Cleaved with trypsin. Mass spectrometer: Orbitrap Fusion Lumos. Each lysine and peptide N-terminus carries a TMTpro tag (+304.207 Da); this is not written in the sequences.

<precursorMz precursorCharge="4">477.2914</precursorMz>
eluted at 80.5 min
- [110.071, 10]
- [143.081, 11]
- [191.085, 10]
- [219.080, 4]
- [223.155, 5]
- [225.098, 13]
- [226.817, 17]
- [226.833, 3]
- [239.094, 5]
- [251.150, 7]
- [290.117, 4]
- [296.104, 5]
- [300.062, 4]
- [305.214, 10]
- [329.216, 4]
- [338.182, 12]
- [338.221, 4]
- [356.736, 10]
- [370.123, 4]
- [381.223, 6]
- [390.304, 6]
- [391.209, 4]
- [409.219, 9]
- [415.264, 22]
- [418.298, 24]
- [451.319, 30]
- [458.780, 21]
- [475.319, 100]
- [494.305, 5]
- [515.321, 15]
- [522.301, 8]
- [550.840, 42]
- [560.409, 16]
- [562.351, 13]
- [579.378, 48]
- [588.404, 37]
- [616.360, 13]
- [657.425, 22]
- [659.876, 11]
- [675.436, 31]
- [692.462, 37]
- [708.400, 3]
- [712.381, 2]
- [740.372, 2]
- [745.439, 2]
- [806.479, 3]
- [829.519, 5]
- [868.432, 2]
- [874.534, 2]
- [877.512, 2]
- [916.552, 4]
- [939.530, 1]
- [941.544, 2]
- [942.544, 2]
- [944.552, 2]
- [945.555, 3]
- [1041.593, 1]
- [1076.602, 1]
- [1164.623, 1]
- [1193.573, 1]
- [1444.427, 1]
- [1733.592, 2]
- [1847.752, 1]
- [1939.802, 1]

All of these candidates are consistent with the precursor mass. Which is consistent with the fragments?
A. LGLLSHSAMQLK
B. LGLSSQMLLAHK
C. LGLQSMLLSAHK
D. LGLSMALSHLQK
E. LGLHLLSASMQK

Choice D (LGLSMALSHLQK).

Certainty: 99%
Peak annotations: 110.07 imm H, 191.09 SM-CO internal, 219.08 SM internal, 223.16 HL-CO internal, 225.10 SH internal, 251.15 HL internal, 290.12 SMA internal, 305.21 intact tag, 338.18 LSH internal, 338.22 y3-NH3(2+), 390.30 a1, 409.22 ALSH internal, 415.26 y4(2+), 418.30 b1, 451.32 y1, 458.78 y5(2+), 475.32 b2, 515.32 y6(2+), 550.84 y7(2+), 560.41 a3, 562.35 y2-NH3, 579.38 y2, 588.40 b3, 616.36 y8(2+), 657.43 b4-H2O, 659.88 y9(2+), 675.44 b4, 692.46 y3, 806.48 b5, 829.52 y4, 877.51 b6, 916.55 y5